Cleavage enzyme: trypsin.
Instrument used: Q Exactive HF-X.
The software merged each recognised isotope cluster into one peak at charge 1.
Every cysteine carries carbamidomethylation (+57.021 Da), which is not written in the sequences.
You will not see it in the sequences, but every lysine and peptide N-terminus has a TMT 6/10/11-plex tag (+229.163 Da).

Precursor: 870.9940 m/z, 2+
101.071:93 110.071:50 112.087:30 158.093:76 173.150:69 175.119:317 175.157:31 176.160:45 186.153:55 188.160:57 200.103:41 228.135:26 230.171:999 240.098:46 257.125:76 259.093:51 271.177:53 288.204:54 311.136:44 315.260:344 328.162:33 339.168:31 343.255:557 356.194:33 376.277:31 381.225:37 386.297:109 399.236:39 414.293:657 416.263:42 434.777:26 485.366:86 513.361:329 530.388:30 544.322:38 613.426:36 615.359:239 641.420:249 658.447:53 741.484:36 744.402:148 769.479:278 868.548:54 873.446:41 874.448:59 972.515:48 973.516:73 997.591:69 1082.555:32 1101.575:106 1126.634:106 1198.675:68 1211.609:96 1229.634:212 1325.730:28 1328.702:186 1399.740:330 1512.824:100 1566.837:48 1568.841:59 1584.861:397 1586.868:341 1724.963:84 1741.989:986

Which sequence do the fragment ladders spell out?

With m/z 870.9940 and charge 2+, the precursor has a neutral mass of 1739.973 Da.

Here is the y series, read from the C-terminus and starting from water plus a proton (19.018):
y1 175.119: +156.101 = R
y2 288.204: +113.085 = L/I
y3 416.263: +128.059 = Q
y4 544.322: +128.059 = Q
y5 615.359: +71.037 = A
y6 744.402: +129.043 = E
y7 873.446: +129.044 = E
y8 972.515: +99.069 = V
Gap from the last y ion to MH+: 768.47 = a gap, not read here

b-ion series, N-terminus onward, starting at 1.007 (a proton):
b1 343.255: +342.248 = L/I with the terminal +229.16
b2 414.293: +71.038 = A
b3 513.361: +99.068 = V
b4 641.420: +128.059 = Q
b5 769.479: +128.059 = Q
b6 868.548: +99.069 = V
b7 997.591: +129.043 = E
b8 1126.634: +129.043 = E
b10 1325.730: +199.096 = a gap that may be A + Q (this step gives no order)
Interval from the last b ion to the full peptide (MH+ less H2O): 397.24 = a gap, not read here

The matched peptide is LAVQQVEEAQQLR, calculated mass 1739.973 Da. Caveat: nothing in these steps tells L from I.

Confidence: 99%
Annotated peaks:
175.119 y1
288.204 y2
416.263 y3
544.322 y4
615.359 y5
744.402 y6
873.446 y7
972.515 y8
343.255 b1
414.293 b2
513.361 b3
641.420 b4
769.479 b5
868.548 b6
997.591 b7
1126.634 b8
1325.730 b10
158.093 y1-NH3
271.177 y2-NH3
399.236 y3-NH3
1082.555 y9-H2O
1211.609 y10-NH3
315.260 a1
386.297 a2
485.366 a3
613.426 a4
741.484 a5
200.103 internal-AQ
228.135 internal-VQ
257.125 internal-QQ
259.093 internal-EE
328.162 internal-AQQ
356.194 internal-VQQ
101.071 imm(Q)
112.087 imm(R-NH3)
230.171 intact tag